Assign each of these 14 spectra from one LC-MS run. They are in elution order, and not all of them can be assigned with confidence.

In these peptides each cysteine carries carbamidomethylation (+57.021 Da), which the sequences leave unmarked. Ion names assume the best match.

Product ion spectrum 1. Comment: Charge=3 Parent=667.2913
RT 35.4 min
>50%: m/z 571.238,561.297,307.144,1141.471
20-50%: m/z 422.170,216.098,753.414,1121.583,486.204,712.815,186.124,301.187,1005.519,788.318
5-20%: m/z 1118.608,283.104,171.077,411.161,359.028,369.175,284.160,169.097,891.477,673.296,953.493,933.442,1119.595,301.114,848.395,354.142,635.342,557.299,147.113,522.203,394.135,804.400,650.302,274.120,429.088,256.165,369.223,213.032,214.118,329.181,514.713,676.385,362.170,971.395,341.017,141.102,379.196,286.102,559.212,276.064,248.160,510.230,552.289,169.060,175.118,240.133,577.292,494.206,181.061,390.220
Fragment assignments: 169.06 (b2-H2O), 175.12 (y1), 283.10 (b3-H2O), 284.16 (internal-P(ox)GI), 301.11 (b3), 354.14 (b4-H2O), 411.16 (b5-H2O), 486.20 (y8++), 514.71 (y9++), 559.21 (b6-NH3), 571.24 (y10++), 712.82 (y13++), 971.40 (y8), 1141.47 (y10)
Candidate peptides:
* EGNAGFP(ox)GIP(ox)GP(ox)P(ox)GHSCER | 0.35

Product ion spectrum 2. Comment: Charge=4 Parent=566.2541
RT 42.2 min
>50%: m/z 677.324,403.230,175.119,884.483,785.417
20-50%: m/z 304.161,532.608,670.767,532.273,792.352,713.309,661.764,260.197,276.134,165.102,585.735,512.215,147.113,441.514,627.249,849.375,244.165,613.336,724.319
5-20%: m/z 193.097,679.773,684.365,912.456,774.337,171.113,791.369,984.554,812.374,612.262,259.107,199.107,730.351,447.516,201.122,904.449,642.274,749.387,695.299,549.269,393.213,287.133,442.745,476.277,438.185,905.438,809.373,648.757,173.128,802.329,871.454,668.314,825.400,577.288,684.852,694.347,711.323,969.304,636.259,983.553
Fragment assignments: 175.12 (y1), 259.11 (b2-NH3), 276.13 (b2), 287.13 (y2-NH3), 304.16 (y2), 403.23 (y3), 512.22 (b9++), 549.27 (y4-NH3), 585.74 (b10++), 627.25 (b11-H2O++), 636.26 (b11++), 670.77 (b12-H2O++), 677.32 (y5-NH3), 679.77 (b12++), 694.35 (y5), 724.32 (b6), 774.34 (y6-NH3), 791.37 (y6), 904.45 (y7)
Candidate peptides:
* FQSSHHPSDM(ox)TSLD(-h2o)QYVER | 0.70
* FQSSHHPSDM(ox)TS(-h2o)LDQYVER | 0.05
Too few site-determining ions to place the modification firmly.

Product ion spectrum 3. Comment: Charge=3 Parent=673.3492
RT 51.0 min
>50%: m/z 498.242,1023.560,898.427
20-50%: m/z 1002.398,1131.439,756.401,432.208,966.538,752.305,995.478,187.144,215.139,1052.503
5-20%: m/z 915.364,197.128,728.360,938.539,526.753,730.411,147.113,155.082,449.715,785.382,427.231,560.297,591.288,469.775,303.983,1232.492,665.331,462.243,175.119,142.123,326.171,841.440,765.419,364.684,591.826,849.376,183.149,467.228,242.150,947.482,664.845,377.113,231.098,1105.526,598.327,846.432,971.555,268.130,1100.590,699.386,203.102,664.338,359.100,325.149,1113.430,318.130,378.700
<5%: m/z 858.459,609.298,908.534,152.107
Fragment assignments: 147.11 (y1), 155.08 (internal-GP), 187.14 (internal-LT-CO), 197.13 (internal-LT-H2O), 215.14 (internal-LT), 268.13 (internal-GPP(ox)), 325.15 (internal-GPP(ox)G), 364.68 (y8++), 378.70 (b8++), 427.23 (b9++), 432.21 (y4), 449.72 (y10++), 467.23 (internal-P(ox)GPAGA), 498.24 (y11++), 526.75 (y12++), 598.33 (b6), 699.39 (b7), 728.36 (y8), 756.40 (b8), 785.38 (y9), 841.44 (b19-H2O++), 898.43 (y10), 938.54 (a10), 966.54 (b10), 995.48 (y11), 1023.56 (b11), 1052.50 (y12)
Candidate peptides:
* DGVRGLTGPIGPP(ox)GPAGAP(ox)GDK | 0.75

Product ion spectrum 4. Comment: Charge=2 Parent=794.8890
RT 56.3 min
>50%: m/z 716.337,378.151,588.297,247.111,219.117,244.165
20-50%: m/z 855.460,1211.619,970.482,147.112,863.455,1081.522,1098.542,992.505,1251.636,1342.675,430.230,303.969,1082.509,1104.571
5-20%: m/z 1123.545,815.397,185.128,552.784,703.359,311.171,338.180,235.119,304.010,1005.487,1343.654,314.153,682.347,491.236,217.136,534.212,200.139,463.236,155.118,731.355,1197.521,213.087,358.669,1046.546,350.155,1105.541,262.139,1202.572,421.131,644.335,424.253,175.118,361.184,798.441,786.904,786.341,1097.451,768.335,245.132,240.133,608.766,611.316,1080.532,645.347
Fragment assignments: 147.11 (y1), 217.14 (internal-MI-CO), 219.12 (a2), 245.13 (internal-MI), 247.11 (b2), 262.14 (y2), 314.15 (b3-CH4SO), 350.16 (a3), 378.15 (b3), 491.24 (b4), 588.30 (y6), 798.44 (y8), 855.46 (y9), 970.48 (y10), 1080.53 (b10-H2O), 1081.52 (b10-NH3), 1098.54 (b10), 1211.62 (y12), 1342.68 (y13)
Candidate peptides:
* M(ox)VMIQDGPLPTGADK | 0.99
Monoisotopic mass: 1587.7637 Da; Mass error: -0.1 ppm; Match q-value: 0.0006; From protein: FUBP3 protein (FUBP3, A6QP83)

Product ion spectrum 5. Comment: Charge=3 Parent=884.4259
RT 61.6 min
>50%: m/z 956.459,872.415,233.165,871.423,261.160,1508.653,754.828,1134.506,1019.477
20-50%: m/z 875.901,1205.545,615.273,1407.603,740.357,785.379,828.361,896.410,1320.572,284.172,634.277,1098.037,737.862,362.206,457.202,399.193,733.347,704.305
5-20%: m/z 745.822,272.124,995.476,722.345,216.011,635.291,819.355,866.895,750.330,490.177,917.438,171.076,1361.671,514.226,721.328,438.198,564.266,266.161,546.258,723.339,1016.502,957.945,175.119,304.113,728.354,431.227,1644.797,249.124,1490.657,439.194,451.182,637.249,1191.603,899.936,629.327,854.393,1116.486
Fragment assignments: 175.12 (y1), 272.12 (b3), 362.21 (internal-VVY), 438.20 (internal-P(ox)GPP(ox)G), 439.19 (b5-H2O), 457.20 (b5), 629.33 (internal-P(ox)GPVVY), 634.28 (y5), 722.35 (b8-H2O), 723.34 (b8-NH3), 733.35 (y6), 737.86 (y13++), 740.36 (b8), 871.42 (y16++), 896.41 (y7), 899.94 (y17++), 956.46 (y18++), 995.48 (y8), 1098.04 (y21++), 1191.60 (y10), 1361.67 (y12), 1644.80 (y15)
Candidate peptides:
* DGVGQP(ox)GLP(ox)GPP(ox)GP(ox)P(ox)GPVVYVSEQDR | 0.65

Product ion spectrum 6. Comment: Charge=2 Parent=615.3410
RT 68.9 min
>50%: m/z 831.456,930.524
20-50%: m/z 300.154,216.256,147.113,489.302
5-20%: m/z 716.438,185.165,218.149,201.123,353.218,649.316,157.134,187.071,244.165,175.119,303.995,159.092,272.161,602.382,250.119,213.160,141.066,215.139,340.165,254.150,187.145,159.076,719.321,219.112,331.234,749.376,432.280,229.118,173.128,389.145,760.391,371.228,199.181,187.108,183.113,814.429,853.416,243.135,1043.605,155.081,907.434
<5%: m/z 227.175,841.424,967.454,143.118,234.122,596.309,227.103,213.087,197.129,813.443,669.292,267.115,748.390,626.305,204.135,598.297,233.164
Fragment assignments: 147.11 (y1), 159.08 (a2), 185.17 (internal-LV-CO), 187.07 (b2), 187.15 (internal-TI-CO), 197.13 (internal-TI-H2O), 201.12 (y2-NH3), 213.16 (internal-LV), 215.14 (internal-TI), 218.15 (y2), 229.12 (internal-DL), 272.16 (a3), 300.15 (b3), 331.23 (y3), 432.28 (y4), 489.30 (y5), 602.38 (y6), 813.44 (y8-H2O), 814.43 (y8-NH3), 831.46 (y8), 930.52 (y9), 1043.61 (y10)
Candidate peptides:
* ADLVN(deam)NLGTIAK | 0.90
* ADLVNN(deam)LGTIAK | 0.05
Too few site-determining ions to place the modification firmly.
Monoisotopic mass: 1228.6663 Da; Mass error: +0.9 ppm; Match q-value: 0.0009

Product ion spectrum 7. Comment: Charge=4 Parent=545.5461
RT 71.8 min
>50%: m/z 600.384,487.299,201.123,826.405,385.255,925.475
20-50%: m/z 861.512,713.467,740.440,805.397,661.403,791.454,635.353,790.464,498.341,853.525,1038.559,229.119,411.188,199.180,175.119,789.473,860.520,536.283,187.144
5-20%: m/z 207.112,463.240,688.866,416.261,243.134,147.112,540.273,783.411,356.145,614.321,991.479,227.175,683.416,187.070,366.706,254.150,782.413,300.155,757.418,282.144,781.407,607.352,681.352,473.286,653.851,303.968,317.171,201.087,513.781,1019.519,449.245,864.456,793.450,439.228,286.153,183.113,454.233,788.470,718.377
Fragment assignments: 175.12 (y1), 366.71 (b7++), 473.29 (y4), 536.28 (b5), 607.35 (a6), 635.35 (b6), 683.42 (y6), 688.87 (y13++), 740.44 (y7), 853.53 (y8)
Candidate peptides:
* GIHVEVPAAEAN(deam)HLGPLQVAR | 0.80

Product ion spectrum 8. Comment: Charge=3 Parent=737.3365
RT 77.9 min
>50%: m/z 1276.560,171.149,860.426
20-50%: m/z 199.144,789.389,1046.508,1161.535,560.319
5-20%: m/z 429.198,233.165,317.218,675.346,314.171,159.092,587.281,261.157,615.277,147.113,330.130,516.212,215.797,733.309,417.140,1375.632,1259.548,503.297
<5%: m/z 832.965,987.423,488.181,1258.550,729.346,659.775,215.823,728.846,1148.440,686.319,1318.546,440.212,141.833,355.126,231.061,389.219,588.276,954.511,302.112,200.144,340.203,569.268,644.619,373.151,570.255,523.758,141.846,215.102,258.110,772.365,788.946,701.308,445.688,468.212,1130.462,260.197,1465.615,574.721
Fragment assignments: 147.11 (y1), 233.17 (a2), 261.16 (b2), 389.22 (b3), 574.72 (y9++), 615.28 (b5-NH3), 659.78 (y11++), 701.31 (y12-CH4SO++), 733.31 (y12++), 1148.44 (y9), 1318.55 (y11), 1465.62 (y12)
Candidate peptides:
* FIQENIFGICPHM(ox)TEDN(deam)K | 0.40
* FIQENIFGICP(ox)HMTEDN(deam)K | 0.05
Too few site-determining ions to place the modification firmly.

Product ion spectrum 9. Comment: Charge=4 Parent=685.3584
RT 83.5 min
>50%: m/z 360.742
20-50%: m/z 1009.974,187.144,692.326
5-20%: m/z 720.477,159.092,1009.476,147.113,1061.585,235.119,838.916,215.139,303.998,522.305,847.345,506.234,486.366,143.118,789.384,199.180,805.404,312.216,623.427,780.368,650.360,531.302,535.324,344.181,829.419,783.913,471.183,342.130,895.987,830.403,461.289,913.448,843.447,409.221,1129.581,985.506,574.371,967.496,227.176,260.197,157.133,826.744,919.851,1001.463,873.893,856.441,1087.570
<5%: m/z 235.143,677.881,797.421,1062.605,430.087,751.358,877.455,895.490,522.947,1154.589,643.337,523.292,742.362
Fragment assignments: 143.12 (a2), 147.11 (y1), 159.09 (imm W), 187.14 (y3++), 199.18 (internal-LL-CO), 227.18 (internal-LL), 235.12 (internal-PH), 260.20 (y2), 312.22 (y5++), 342.13 (internal-PED), 360.74 (y6++), 409.22 (b4), 461.29 (internal-PHLL), 486.37 (y4), 506.23 (internal-PDHGV), 522.31 (b5), 522.95 (y14+++), 531.30 (y9++), 574.37 (internal-PHLLL), 623.43 (y5), 650.36 (b6), 677.88 (y12++), 692.33 (b12++), 720.48 (y6), 751.36 (b20+++), 780.37 (b14-H2O++), 783.91 (y14++), 789.38 (b14++), 797.42 (b7), 826.74 (b22+++), 830.40 (b15-NH3++), 838.92 (b15++), 856.44 (y22+++), 967.50 (b9-H2O), 985.51 (b9), 1009.48 (b18++), 1009.97 (b18++ M+1), 1061.59 (y9)
Candidate peptides:
* AVTHIQFTSWPDHGVPEDPHLLLK with an M+1 precursor | 0.99
Monoisotopic mass: 2736.4024 Da; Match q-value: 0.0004; From protein: Receptor-type tyrosine-protein phosphatase C (PTPRC, A0AAA9S9Q3)

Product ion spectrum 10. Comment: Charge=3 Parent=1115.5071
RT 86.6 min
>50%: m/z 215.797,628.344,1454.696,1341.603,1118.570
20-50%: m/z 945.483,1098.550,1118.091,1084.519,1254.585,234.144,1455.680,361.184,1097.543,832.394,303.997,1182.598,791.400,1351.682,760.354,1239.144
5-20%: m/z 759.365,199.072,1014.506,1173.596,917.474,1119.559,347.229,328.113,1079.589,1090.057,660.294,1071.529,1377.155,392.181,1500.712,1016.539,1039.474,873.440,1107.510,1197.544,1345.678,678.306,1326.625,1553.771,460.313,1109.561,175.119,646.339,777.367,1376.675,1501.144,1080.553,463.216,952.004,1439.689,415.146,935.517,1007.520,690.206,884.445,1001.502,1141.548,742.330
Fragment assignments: 199.07 (b2-H2O), 234.14 (y2), 328.11 (b3-H2O), 347.23 (y3), 415.15 (b4-H2O), 460.31 (y4), 690.21 (b6-H2O), 935.52 (y9), 952.00 (y20++), 1007.52 (y21-H2O++), 1016.54 (y21++), 1079.59 (y11), 1090.06 (y22++), 1109.56 (y23-H2O++), 1118.57 (y23++), 1173.60 (y24-H2O++), 1182.60 (y24++), 1239.14 (y25++), 1351.68 (y15), 1376.68 (y27++)
Candidate peptides:
* ESESCDCLQGFQ(deam)LTHSLGGGTGSGM(ox)GTLLISK | 0.85
Monoisotopic mass: 3343.5007 Da; Mass error: -0.4 ppm; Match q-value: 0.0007

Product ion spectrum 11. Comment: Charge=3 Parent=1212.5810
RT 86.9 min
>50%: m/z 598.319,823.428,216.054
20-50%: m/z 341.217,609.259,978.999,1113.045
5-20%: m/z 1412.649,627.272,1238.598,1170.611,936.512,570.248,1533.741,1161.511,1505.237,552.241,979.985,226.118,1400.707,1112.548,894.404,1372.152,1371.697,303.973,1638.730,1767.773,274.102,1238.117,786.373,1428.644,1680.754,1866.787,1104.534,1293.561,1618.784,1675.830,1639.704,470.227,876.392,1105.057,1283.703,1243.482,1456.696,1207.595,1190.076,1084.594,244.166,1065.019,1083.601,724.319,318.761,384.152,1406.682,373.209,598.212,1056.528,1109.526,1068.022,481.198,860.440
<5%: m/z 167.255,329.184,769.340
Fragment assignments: 226.12 (internal-PQ), 274.10 (b3), 384.15 (b5-H2O), 481.20 (b6-H2O), 552.24 (b7-H2O), 570.25 (b7), 598.32 (y5), 609.26 (b8-H2O), 627.27 (b8), 724.32 (b9), 823.43 (y7), 876.39 (b11-H2O), 894.40 (b11), 936.51 (y8), 979.00 (y18++), 1083.60 (y9), 1112.55 (y21++), 1113.05 (y21++ M+1), 1161.51 (b14), 1170.61 (y10), 1238.12 (y24++), 1283.70 (y11), 1371.70 (y27++), 1412.65 (b17), 1456.70 (y29++), 1505.24 (y30++), 1533.74 (y31++), 1618.78 (y14), 1675.83 (y15)
Candidate peptides:
* TGDAGPAGPP(ox)GP(ox)PGPPGPP(ox)GPPSGGYDLSFLPQPPQEK | 0.15
* TGDAGPAGPP(ox)GPP(ox)GPPGP(ox)PGPPSGGYDLSFLPQPPQEK | 0.15
Too few site-determining ions to place the modification firmly.

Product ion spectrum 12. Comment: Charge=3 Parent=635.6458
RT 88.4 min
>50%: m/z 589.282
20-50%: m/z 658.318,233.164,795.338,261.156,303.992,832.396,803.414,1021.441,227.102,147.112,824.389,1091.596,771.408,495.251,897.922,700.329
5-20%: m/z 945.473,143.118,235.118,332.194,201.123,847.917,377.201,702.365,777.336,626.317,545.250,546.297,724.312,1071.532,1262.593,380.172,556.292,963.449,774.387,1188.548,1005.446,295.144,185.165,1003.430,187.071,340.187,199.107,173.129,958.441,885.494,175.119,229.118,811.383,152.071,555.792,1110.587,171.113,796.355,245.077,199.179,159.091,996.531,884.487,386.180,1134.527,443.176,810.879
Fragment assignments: no ion series assigned
Candidate peptides: none found

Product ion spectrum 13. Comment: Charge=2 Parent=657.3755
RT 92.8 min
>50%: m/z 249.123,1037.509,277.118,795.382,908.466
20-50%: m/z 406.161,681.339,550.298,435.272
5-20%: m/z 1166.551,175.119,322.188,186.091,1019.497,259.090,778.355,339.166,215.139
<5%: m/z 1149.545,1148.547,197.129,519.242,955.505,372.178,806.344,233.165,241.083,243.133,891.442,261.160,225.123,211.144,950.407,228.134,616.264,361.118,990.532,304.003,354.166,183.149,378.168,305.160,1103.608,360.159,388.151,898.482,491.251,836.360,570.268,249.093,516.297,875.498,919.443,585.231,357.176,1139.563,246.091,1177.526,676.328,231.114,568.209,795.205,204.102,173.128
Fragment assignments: no ion series assigned
Candidate peptides: unassigned

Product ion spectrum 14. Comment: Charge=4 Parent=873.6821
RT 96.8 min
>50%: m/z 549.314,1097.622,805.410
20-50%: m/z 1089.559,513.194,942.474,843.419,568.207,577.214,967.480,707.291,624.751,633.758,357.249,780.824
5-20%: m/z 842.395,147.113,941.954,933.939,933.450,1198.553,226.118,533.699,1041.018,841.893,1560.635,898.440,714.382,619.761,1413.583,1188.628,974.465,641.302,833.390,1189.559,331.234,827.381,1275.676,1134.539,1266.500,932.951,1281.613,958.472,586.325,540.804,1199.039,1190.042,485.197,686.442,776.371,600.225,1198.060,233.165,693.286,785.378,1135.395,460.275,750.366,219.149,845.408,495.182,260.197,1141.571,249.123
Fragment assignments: 147.11 (y1), 260.20 (y2), 331.23 (y3), 460.28 (y4), 513.19 (internal-PN(deam)GGGE), 540.80 (y10-NH3++), 549.31 (y10++), 641.30 (b12++), 686.44 (y6), 805.41 (y16++), 833.39 (b15-NH3++), 841.89 (b15++), 842.40 (b15++ M+1), 898.44 (b16++), 932.95 (b17-H2O++), 933.45 (b17-NH3++), 941.95 (b17++), 1097.62 (y10), 1134.54 (b11), 1198.06 (b23++), 1198.55 (b23++ M+1), 1281.61 (b12)
Candidate peptides:
* FNGGGHINHSIFWTNLSPN(deam)GGGEPQGELLEAIK | 0.80

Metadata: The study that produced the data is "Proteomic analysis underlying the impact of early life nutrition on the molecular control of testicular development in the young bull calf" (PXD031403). The sample was sourced from Bos taurus. Sample conditions: material: testes parenchyma. Proteins were subjected to digestion with trypsin. Precursors were fragmented using HCD; instrument: Q Exactive.